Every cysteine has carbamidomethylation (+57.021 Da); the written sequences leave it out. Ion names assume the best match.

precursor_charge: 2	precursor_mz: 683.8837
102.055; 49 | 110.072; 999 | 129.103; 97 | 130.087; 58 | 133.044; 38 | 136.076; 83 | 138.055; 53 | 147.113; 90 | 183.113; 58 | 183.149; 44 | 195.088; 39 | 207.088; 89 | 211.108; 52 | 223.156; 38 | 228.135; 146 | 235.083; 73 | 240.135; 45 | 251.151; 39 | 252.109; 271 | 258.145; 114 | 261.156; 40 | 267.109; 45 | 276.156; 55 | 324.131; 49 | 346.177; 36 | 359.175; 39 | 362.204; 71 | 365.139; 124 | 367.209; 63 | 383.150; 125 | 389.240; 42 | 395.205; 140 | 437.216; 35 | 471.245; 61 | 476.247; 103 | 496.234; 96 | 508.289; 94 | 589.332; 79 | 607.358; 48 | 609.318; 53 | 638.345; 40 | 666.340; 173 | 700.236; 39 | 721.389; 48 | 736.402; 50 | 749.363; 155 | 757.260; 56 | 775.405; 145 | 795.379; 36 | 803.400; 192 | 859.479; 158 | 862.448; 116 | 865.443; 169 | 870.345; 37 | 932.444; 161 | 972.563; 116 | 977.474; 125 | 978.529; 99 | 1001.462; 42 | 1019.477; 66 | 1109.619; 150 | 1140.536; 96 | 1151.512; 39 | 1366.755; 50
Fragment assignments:
mz,ion
147.113,y(1) +K
276.156,y(2) +E
389.240,y(3) +I
859.479,y(7)
972.563,y(8) +I
1109.619,y(9) +H
258.145,b(3) +ASV
395.205,b(4) +H
508.289,b(5) +I
607.358,b(6) +V
736.402,b(7) +E
865.443,b(8) +E
978.529,b(9) +I
129.103,y(1)-H2O
130.087,y(1)-NH3
240.135,b(3)-H2O
367.209,a(4)
1366.755,precursor
471.245,int IVEE
102.055,immonium E
110.072,immonium H
Possible identities:
1) ASVHIVEEIIEK, probability 99%
Calculated monoisotopic mass: 1365.7504 Da; Explained intensity: 44%; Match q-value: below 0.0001
Further peaks fit a co-eluting peptide: LNYDLCINTGGK [z=2] - b(2) 228.135, y(3) 261.156, y(4) 362.204, y(5) 476.247, y(6) 589.332, y(7) 749.363, y(8) 862.448, y(9) 977.474, y(10) 1140.536

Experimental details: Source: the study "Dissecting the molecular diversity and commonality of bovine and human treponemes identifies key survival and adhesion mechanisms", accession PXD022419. Sample conditions: organism: Treponema phagedenis; material: cell pellet. Peptides were generated by digestion with trypsin. Spectra from Q Exactive.